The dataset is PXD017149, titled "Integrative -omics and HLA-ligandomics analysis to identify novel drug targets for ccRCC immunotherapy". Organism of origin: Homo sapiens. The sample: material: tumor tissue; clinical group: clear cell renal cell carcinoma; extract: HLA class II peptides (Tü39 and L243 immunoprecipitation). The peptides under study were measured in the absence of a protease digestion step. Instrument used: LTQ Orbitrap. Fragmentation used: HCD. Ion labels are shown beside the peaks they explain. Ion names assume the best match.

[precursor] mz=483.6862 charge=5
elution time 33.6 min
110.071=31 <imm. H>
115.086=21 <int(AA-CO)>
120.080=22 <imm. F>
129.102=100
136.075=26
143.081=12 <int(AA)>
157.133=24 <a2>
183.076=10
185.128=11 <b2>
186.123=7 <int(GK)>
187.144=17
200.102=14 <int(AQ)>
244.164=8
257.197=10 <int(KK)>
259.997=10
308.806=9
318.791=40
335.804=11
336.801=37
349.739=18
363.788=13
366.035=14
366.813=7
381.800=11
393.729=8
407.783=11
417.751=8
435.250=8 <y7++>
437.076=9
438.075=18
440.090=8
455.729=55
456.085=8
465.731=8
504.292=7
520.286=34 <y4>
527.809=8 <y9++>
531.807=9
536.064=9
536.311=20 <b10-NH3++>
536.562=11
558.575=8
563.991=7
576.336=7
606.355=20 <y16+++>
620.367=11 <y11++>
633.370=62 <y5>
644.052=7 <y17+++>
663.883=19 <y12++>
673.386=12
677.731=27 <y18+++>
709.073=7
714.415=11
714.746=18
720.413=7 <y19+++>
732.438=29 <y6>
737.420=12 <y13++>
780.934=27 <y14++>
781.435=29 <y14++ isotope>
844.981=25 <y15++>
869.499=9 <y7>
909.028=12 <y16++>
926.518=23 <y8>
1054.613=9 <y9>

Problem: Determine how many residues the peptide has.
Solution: The peptide has 22 residues.

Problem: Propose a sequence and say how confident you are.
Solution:
1. LAAQTIKKSFSGKKGHVLFRPT | very strong, 99%